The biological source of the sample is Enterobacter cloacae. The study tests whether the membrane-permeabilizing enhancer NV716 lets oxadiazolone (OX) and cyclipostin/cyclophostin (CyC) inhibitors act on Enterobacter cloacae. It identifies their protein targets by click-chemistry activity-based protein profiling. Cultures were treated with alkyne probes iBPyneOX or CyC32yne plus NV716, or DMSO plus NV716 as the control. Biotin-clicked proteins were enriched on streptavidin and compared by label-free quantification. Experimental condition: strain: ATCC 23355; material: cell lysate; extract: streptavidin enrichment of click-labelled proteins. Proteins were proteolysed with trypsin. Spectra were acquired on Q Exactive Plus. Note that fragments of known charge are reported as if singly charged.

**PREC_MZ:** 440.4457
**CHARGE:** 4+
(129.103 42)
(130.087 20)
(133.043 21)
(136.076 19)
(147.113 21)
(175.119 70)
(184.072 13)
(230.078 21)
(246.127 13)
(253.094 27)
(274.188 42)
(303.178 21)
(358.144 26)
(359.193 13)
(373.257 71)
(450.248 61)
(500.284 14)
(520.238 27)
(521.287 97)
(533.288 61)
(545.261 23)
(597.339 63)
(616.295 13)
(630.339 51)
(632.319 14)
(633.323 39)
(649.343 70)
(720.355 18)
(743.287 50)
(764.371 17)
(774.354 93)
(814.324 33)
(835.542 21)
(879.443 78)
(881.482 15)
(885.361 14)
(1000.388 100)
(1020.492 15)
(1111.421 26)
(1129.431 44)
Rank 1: HDHSEHAADEPC(+57.02)VVR, near certain, 99%
Formula: C71H107N25O26S | Precursor mass error: -0.2 ppm | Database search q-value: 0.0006 | Precursor neutral mass: 1757.754 Da | Order taken from the database: H1-D2, H3-H6
Peak identities:
imm C(cam)	133.043
y1	175.119
b2	253.094
y2	274.188
y3	373.257
y4	533.288
y5	630.339
b6	743.287
b7	814.324
b8	885.361
b9	1000.388
b10-H2O	1111.421
b10	1129.431